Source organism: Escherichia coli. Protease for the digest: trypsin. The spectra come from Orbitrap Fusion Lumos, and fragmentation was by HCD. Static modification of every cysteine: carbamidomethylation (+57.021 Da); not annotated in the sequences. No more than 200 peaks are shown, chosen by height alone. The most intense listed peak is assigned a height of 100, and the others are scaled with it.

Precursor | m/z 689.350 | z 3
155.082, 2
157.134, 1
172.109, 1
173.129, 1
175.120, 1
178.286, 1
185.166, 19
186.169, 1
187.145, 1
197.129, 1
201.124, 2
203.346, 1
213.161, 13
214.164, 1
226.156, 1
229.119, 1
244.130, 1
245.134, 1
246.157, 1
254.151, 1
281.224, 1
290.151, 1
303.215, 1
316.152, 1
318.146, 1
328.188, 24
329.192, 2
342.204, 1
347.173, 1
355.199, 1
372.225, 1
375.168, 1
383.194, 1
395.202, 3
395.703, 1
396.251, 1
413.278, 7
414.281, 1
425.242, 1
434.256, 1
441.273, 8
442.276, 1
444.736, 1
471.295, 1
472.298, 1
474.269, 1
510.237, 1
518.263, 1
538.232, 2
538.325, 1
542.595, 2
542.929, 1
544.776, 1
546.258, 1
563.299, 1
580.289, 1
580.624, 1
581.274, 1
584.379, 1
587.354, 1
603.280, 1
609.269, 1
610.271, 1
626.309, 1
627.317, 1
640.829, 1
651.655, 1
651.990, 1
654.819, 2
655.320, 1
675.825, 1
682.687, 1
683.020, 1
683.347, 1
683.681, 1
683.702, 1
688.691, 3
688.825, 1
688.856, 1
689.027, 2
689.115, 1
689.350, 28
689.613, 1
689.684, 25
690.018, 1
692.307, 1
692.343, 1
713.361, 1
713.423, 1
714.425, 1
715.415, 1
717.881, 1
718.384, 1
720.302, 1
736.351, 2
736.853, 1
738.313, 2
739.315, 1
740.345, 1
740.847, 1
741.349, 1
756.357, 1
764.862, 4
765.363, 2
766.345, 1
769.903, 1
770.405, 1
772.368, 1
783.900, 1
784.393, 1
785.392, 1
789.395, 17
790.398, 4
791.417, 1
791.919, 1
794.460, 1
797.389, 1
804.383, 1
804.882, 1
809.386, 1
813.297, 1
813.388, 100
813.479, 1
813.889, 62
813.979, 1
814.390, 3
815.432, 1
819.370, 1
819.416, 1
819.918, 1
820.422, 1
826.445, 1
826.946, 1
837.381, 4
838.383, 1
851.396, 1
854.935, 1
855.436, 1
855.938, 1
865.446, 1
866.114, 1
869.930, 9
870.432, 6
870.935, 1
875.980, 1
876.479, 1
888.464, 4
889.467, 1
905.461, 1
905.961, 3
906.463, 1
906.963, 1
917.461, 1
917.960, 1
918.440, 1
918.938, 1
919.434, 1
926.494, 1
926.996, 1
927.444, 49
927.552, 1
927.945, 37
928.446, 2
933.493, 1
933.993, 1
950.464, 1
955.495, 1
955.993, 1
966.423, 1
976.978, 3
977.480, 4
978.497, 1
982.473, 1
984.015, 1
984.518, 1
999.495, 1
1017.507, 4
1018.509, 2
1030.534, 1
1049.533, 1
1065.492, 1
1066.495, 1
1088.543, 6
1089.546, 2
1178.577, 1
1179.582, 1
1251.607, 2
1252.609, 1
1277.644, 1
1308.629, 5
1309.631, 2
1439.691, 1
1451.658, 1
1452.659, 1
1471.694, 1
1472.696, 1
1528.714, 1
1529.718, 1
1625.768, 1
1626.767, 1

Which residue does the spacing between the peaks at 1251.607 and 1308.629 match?
The residue mass of glycine (G) is 57.021, which matches the gap of 57.022.

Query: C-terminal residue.
Arginine, symbol R.

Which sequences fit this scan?
1) LVDLPGYGYAEVPEEMKR (0.99)

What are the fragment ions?
y14++ = 813.388; y14++ 13C = 813.889; y16++ = 927.444; y16++ 13C = 927.945; precursor+++ = 689.350; precursor+++ 13C = 689.684; b3+ = 328.188; a2+ = 185.166; y6+ = 789.395; b2+ = 213.161; y15++ = 869.930; b4+ = 441.273; a4+ = 413.278; y9+ = 1088.543; y15++ 13C = 870.432; y11+ = 1308.629; y8+ = 1017.507; y7+ = 888.464; y13++ = 764.862; y17++ 13C = 977.480; y6+ 13C = 790.398; y17++ = 976.978; y6++ = 395.202; y14++ 13C2 = 814.390; y11+ 13C = 1309.631; internal DL-CO = 201.124; y9+ 13C = 1089.546; y13++ 13C = 765.363; y10+ = 1251.607; y12++ = 736.351; y16++ 13C2 = 928.446; internal PGYGY = 538.232; internal PG = 155.082; y11++ = 654.819; b3+ 13C = 329.192; y8+ 13C = 1018.509; y14-NH3++ = 804.882; y1+ = 175.120; y13+ = 1528.714; y14-H2O++ = 804.383; precursor+++ 13C2 = 690.018; internal PGYGYA = 609.269; internal PGY = 318.146; b11+ = 1178.577; y7+ 13C = 889.467; a2+ 13C = 186.169; internal PGYG = 375.168; precursor-H2O+++ = 683.347; y10+ 13C = 1252.609; y11++ 13C = 655.320; y4+ = 563.299; y12++ 13C = 736.853; y16-H2O++ = 918.440; y5+ = 692.343; internal DL = 229.119; y16-H2O++ 13C = 918.938; precursor-H2O+++ 13C = 683.681; y12+ = 1471.694; y15+++ = 580.289; b4+ 13C = 442.276; y14+ = 1625.768; y3+ = 434.256; a4+ 13C = 414.281; b2+ 13C = 214.164; y13+ 13C = 1529.718; y6++ 13C = 395.703; y16-H2O++ 13C2 = 919.434; b11+ 13C = 1179.582; y17+++ = 651.655; y15+++ 13C = 580.624; y14+ 13C = 1626.767; y7++ = 444.736; y12+ 13C = 1472.696; b12+ = 1277.644; y9++ = 544.776; internal VDLP = 425.242; y17+++ 13C = 651.990; b5+ = 538.325; y10++ = 626.309; internal PGYGYA 13C = 610.271; y8-H2O+ = 999.495; b8+ = 815.432; b9+ = 978.497; b10+ = 1049.533; y6-NH3+ = 772.368; y15++ 13C2 = 870.935; internal VP = 197.129; y2+ = 303.215; internal DLPG = 383.194